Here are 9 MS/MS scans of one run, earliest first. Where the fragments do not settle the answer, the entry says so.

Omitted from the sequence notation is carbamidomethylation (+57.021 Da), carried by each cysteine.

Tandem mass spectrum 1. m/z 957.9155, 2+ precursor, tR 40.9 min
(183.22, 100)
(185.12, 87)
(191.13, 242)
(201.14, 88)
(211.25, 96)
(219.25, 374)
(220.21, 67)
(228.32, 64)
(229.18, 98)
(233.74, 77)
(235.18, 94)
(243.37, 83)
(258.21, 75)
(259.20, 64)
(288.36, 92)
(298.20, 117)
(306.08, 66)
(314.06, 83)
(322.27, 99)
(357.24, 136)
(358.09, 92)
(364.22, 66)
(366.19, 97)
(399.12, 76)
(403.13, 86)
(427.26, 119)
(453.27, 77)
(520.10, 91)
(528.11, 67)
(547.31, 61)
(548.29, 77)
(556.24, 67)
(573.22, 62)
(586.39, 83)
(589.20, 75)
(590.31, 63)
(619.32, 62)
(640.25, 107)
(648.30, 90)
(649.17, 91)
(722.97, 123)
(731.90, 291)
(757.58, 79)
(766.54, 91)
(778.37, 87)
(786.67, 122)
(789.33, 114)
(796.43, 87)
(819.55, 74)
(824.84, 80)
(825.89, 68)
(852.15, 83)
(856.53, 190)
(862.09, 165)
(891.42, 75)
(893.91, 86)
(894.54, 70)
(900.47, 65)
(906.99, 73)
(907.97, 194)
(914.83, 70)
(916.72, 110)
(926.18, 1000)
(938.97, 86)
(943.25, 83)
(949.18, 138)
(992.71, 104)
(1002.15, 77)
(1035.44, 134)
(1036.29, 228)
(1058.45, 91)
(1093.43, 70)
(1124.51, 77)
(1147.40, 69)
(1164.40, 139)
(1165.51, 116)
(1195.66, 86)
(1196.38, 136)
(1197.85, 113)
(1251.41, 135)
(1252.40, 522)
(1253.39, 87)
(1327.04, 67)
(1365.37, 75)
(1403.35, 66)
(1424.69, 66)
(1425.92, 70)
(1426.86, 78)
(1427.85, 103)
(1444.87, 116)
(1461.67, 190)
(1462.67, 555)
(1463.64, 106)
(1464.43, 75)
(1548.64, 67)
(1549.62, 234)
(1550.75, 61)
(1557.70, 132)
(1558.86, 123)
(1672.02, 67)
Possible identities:
#1 FAFSPLSEEEEEDEQ[Deamidated]K - 98%
Molecular formula: C83H119N17O35; Mass error: +5.7 ppm; Bond coverage: 9 of 15; Protein match: Transmembrane protein 87A (TMEM87A, Q8NBN3); Location: 469-484
Labelled peaks:
* 191.13 = a2
* 201.14 = b2-18
* 219.25 = b2
* 258.21 = y2-18
* 366.19 = b3
* 453.27 = b4
* 520.10 = y4
* 649.17 = y5
* 731.90 = y12^2
* 778.37 = y6
* 949.18 = precursor-18^2
* 1036.29 = y8
* 1147.40 = y9-18
* 1252.40 = y10
* 1253.39 = y10 isotope
* 1365.37 = y11
* 1462.67 = y12
* 1463.64 = y12 isotope
* 1549.62 = y13
* 1550.75 = y13 isotope

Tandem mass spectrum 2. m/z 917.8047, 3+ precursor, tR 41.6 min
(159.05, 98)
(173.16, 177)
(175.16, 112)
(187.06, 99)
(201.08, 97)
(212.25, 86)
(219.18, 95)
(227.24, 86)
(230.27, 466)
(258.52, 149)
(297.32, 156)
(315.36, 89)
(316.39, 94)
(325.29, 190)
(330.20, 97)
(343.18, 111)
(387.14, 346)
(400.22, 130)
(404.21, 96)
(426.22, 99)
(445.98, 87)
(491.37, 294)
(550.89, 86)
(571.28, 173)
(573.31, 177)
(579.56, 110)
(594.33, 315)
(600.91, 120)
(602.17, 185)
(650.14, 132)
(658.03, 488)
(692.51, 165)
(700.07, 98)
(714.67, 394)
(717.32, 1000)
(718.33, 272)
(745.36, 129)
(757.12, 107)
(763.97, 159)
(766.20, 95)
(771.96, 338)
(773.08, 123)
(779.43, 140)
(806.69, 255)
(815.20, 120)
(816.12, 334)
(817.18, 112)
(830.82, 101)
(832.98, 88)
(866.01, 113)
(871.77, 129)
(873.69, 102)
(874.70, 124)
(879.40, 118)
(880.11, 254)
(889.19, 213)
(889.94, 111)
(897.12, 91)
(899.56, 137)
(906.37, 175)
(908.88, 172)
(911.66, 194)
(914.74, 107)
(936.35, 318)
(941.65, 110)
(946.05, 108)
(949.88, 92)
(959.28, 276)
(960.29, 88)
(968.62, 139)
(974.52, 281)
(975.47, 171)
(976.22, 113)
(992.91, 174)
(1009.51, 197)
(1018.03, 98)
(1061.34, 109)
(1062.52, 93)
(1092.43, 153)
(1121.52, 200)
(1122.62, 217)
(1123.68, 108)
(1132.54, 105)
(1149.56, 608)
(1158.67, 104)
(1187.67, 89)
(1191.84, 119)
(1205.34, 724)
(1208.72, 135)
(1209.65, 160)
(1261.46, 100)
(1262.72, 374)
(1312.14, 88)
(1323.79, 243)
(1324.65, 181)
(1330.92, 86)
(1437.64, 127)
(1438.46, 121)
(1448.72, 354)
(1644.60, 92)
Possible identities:
#1 AGTIGQ[Deamidated]THLLGHQLDSFGTVPESGSLK - 50%
#2 AGTIGQTHLLGHQLDSFGTVPESGSLK picked at isotope +1 - 15%
#3 another sequence or form - 35%
Labelled peaks for the first candidate:
* 230.27 = b3
* 330.20 = y3-17
* 343.18 = b4
* 387.14 = y4-17
* 400.22 = b5
* 404.21 = y4
* 491.37 = y5
* 594.33 = b12^2
* 658.03 = b13^2
* 714.67 = b14^2
* 717.32 = y7
* 718.33 = y7 isotope
* 816.12 = b16^2
* 880.11 = y17^2
* 936.35 = y18^2
* 968.62 = b19^2
* 974.52 = y10
* 992.91 = y19^2
* 1018.03 = b20^2
* 1121.52 = y11
* 1187.67 = b12
* 1205.34 = y23^2
* 1208.72 = y12
* 1312.14 = y25^2
* 1323.79 = y13
* 1324.65 = y13 isotope

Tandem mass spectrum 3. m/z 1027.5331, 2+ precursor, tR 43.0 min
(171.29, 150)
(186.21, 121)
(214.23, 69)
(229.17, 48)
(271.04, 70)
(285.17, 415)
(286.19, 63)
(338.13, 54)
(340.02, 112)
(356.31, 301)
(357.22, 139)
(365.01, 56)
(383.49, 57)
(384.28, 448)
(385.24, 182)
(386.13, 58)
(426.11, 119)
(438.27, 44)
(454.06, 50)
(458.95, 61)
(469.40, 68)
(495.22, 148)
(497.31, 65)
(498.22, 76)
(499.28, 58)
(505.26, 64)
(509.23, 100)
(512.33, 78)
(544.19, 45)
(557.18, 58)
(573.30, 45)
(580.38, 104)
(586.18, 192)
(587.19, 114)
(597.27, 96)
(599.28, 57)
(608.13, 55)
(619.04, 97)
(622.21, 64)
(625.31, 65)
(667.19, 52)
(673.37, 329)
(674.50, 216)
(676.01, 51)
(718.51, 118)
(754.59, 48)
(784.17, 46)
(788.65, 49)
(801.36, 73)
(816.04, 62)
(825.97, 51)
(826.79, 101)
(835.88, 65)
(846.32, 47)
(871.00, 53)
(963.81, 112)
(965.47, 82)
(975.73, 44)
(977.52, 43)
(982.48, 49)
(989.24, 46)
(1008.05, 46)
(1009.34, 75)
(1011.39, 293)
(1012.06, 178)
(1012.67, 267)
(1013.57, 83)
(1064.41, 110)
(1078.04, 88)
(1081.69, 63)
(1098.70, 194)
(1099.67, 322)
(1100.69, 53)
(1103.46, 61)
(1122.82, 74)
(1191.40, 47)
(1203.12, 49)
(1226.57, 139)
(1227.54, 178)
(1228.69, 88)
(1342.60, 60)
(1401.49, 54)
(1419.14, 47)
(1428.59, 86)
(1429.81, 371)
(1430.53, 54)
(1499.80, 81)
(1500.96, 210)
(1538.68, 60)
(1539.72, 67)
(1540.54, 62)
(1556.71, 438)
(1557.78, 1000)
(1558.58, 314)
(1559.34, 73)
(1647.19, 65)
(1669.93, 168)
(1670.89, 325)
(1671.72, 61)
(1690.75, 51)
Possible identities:
#1 GLNVIGASDQ[Deamidated]SPLQSPSNLR - 75%
#2 GLNVIGASDQSPLQSPSNLR picked at isotope +1 - 15%
#3 GLNVIGASDQSPLQ[Deamidated]SPSNLR - 5%
Protein match: Pleckstrin homology domain-containing family A member 5 (PLEKHA5, Q9HAU0); Location: 923-942
Labelled peaks for the first candidate:
* 171.29 = b2
* 285.17 = b3
* 356.31 = a4
* 384.28 = b4
* 469.40 = a5
* 497.31 = b5
* 586.18 = y5
* 597.27 = a7
* 625.31 = b7
* 673.37 = y6
* 801.36 = y7
* 1011.39 = y9
* 1081.69 = y10-17
* 1098.70 = y10
* 1227.54 = y11
* 1228.69 = y11 isotope
* 1342.60 = y12
* 1429.81 = y13
* 1500.96 = y14
* 1539.72 = y15-18
* 1540.54 = y15-18 isotope
* 1557.78 = y15
* 1558.58 = y15 isotope
* 1670.89 = y16
* 1671.72 = y16 isotope

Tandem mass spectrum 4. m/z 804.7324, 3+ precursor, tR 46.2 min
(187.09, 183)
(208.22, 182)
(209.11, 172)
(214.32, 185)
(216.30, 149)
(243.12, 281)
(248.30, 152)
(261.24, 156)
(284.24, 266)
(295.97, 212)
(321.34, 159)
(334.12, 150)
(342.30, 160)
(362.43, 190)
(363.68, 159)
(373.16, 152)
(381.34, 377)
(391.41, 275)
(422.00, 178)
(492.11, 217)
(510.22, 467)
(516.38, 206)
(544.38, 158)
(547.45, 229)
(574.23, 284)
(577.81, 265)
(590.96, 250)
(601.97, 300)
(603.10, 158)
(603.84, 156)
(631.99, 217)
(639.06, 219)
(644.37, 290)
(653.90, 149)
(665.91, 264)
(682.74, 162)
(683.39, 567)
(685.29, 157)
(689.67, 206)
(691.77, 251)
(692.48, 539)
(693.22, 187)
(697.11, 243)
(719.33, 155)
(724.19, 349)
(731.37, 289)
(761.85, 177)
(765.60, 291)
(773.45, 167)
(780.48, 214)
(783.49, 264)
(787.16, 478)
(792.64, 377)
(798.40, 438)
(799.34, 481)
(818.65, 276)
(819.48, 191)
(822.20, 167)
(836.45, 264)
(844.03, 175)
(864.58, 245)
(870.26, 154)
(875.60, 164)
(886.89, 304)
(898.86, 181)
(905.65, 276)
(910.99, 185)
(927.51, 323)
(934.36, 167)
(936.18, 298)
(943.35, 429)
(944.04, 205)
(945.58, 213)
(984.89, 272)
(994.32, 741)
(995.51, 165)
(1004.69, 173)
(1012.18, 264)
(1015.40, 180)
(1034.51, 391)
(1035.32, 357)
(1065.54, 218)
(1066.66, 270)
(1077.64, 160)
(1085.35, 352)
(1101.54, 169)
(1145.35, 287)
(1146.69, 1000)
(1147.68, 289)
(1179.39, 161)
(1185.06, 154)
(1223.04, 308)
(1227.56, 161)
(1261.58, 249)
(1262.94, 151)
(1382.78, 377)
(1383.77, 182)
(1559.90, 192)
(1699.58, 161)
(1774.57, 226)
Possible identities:
#1 QPSLTLELFPNHTDNLNSSQ[Deamidated]R - 50%
#2 QPSLTLELFPNHTDN[Deamidated]LNSSQR - 20%
#3 QPSLTLELFPNHTDNLN[Deamidated]SSQR - 20%
Protein match: Ral GTPase-activating protein subunit beta (RALGAPB, Q86X10); Location: 1298-1318
Labelled peaks for the first candidate:
* 373.16 = y3-18
* 510.22 = b5-17
* 574.23 = y5-18
* 689.67 = b12^2
* 692.48 = y12^2
* 886.89 = y15^2
* 910.99 = b16^2
* 934.36 = y8
* 943.35 = y16^2
* 994.32 = y17^2

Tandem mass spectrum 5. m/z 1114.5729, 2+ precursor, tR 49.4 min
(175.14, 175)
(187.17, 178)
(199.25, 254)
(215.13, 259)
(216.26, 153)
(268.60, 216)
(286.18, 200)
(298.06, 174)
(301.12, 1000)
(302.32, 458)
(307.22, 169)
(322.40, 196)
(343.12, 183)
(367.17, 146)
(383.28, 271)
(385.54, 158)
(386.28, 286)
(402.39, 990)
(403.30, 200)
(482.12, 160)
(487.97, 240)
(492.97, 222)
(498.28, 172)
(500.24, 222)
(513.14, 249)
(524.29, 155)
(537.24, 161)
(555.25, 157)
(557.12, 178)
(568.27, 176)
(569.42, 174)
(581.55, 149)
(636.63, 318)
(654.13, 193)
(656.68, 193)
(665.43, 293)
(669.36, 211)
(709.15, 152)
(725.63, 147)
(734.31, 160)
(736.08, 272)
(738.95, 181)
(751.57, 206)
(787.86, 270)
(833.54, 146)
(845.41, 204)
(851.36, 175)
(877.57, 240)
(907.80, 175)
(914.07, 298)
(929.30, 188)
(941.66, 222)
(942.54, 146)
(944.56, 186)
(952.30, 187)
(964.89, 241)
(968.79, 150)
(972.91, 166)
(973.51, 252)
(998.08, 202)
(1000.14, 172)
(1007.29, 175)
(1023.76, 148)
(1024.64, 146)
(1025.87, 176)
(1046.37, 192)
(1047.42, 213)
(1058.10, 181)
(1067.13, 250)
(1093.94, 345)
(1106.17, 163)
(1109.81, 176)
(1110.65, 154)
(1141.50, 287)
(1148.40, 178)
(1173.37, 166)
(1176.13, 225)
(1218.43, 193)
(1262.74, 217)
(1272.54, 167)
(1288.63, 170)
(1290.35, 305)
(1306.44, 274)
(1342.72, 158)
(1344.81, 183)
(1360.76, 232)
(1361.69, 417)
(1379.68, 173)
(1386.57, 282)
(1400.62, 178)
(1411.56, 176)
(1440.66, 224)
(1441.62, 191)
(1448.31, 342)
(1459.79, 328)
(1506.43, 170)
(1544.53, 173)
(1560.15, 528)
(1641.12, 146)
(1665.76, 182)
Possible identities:
#1 DVLGPSTVVANSDESQ[Deamidated]LLTPGK - 20%
#2 DVLGPSTVVAN[Deamidated]SDESQLLTPGK - 5%
#3 another sequence or form - 75%
Labelled peaks for the first candidate:
* 187.17 = a2 or y2-17
* 215.13 = b2
* 301.12 = y3
* 367.17 = b4-18
* 402.39 = y4
* 403.30 = y4 isotope
* 498.28 = y5-17
* 973.51 = y9
* 1342.72 = y13-18
* 1360.76 = y13
* 1459.79 = y14

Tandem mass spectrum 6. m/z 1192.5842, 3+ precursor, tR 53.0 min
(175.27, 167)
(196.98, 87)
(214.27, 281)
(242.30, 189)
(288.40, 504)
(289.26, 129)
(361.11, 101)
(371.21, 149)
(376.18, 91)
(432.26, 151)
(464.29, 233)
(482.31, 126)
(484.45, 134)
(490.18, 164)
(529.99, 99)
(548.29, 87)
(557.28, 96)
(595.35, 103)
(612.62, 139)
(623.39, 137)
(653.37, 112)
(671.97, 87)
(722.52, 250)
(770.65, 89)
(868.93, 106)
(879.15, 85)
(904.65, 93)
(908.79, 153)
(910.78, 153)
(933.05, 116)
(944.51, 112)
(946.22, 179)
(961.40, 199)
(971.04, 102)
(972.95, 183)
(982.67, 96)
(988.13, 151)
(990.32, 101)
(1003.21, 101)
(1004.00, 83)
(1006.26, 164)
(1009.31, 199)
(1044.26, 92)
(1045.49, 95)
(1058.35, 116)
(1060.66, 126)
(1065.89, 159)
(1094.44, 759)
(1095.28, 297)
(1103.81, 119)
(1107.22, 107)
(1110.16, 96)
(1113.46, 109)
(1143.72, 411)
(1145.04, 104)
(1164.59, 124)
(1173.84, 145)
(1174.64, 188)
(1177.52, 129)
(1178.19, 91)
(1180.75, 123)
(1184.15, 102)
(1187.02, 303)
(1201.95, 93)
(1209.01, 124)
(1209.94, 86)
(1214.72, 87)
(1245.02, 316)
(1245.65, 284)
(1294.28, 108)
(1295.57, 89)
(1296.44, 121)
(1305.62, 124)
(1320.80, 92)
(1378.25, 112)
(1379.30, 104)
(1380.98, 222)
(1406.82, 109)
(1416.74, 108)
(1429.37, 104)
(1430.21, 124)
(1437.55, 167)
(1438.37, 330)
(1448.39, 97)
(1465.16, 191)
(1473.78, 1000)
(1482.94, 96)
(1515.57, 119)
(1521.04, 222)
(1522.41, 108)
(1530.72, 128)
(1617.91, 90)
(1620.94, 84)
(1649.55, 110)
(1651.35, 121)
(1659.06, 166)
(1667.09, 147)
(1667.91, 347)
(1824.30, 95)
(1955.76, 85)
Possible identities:
#1 QISSTLADTAVAAQVN[Deamidated]GEPYDLERPLETDSDLR - 80%
#2 another sequence or form - 20%
Labelled peaks:
* 175.27 = y1
* 214.27 = a2
* 242.30 = b2
* 288.40 = y2
* 490.18 = y4
* 722.52 = y12^2
* 1003.21 = y17^2
* 1045.49 = y9
* 1058.35 = b21-18^2
* 1060.66 = y18^2
* 1110.16 = y19^2
* 1187.02 = precursor-18^3
* 1245.02 = y22^2
* 1380.98 = y25^2
* 1438.37 = y26^2
* 1473.78 = y27^2
* 1530.72 = y28^2
* 1667.91 = y31^2

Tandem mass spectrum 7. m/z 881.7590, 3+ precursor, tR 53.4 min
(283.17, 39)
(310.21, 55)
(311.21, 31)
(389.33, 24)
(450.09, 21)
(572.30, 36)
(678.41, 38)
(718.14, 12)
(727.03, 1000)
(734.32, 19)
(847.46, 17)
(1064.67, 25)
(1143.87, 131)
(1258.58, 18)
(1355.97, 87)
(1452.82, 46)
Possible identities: no confident match

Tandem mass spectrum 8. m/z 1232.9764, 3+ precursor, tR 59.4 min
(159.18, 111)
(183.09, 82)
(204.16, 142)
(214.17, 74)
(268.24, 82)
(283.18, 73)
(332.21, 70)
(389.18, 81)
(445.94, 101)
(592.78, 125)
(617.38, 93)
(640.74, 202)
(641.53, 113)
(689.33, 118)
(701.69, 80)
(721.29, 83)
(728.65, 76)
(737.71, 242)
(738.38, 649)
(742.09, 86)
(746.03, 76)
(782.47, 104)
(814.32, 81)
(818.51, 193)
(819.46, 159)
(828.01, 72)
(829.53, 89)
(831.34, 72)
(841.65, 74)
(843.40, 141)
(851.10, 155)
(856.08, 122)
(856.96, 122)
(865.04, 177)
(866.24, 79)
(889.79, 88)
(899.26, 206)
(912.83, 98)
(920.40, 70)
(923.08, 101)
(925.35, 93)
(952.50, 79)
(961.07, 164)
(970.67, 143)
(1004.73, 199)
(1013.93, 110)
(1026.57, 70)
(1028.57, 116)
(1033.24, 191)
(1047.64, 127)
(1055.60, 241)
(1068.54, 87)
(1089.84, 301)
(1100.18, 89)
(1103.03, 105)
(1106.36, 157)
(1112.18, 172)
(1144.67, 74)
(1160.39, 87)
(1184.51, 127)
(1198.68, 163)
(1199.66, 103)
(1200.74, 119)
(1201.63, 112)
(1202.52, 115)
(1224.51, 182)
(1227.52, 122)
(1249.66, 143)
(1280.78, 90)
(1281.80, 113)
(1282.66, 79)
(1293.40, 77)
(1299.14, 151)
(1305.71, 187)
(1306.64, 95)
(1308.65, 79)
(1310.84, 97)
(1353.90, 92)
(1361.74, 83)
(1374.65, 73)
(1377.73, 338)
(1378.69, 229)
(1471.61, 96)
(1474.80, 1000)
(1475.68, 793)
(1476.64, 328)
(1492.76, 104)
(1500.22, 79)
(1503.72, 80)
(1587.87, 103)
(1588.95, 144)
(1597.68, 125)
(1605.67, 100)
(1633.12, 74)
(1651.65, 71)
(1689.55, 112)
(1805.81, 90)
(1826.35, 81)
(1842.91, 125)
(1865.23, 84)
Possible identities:
#1 AVPIPPHPIYIPPSMMEHTLPPPPSGLPFNAQ[Deamidated]PR - 20%
#2 AVPIPPHPIYIPPSMMEHTLPPPPSGLPFNAQPR picked at isotope +1 - 15%
#3 AVPIPPHPIYIPPSMMEHTLPPPPSGLPFN[Deamidated]AQPR - 15%
#4 another sequence or form - 50%
Labelled peaks for the first candidate:
* 268.24 = b3
* 592.78 = y11^2
* 738.38 = y14^2
* 1004.73 = b18^2
* 1106.36 = y30^3
* 1160.39 = b21^2
* 1184.51 = y11
* 1198.68 = b11
* 1199.66 = b11 isotope
* 1281.80 = y12
* 1282.66 = y12 isotope
* 1305.71 = b24^2
* 1361.74 = y13-17
* 1374.65 = b13-18
* 1377.73 = b26^2
* 1588.95 = y15

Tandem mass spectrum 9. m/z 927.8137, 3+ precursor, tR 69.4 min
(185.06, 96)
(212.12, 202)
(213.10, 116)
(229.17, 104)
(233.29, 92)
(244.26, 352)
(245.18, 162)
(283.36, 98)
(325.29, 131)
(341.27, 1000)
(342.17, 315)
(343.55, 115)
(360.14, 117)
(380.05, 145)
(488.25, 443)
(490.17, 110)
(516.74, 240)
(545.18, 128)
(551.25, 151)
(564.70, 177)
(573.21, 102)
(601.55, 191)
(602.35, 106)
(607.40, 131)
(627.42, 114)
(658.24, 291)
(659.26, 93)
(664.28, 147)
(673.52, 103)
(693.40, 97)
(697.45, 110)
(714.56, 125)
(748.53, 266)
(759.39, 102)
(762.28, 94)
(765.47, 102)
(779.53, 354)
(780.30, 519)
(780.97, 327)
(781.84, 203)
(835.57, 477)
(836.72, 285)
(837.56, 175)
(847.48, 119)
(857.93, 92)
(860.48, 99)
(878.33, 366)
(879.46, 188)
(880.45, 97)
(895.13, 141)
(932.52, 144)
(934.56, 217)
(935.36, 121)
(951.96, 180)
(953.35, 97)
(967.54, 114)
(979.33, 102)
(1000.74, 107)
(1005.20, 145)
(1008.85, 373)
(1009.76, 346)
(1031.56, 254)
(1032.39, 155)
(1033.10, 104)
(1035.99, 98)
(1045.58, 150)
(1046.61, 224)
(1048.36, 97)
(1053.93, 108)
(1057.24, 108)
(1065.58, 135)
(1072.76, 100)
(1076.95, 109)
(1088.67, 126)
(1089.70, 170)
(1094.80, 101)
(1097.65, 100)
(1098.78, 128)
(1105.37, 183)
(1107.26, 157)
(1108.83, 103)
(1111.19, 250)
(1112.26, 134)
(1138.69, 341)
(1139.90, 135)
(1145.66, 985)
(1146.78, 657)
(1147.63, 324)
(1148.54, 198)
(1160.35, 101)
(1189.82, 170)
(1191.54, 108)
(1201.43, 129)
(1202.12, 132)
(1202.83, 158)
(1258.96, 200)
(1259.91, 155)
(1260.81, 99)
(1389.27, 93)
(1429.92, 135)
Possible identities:
#1 SASLISQAEHSLKENDHARFLQTAK - 60%
#2 another sequence or form - 40%
Labelled peaks:
* 341.27 = b4-18
* 779.53 = y13^2
* 934.56 = y8
* 1048.36 = y18^2

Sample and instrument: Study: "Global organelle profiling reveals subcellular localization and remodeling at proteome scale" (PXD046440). Species listed for the study: Homo sapiens and Human coronavirus OC43. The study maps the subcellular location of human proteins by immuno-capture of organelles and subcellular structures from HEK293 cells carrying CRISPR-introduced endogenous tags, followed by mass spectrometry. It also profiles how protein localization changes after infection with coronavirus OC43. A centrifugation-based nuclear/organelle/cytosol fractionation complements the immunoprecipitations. The sample: strain: HEK293; material: cells. The proteins had been digested by trypsin. The instrument in this experiment was Orbitrap Fusion Lumos; ions were fragmented by HCD. Fragments were measured at unit resolution, so match them within 0.5 m/z.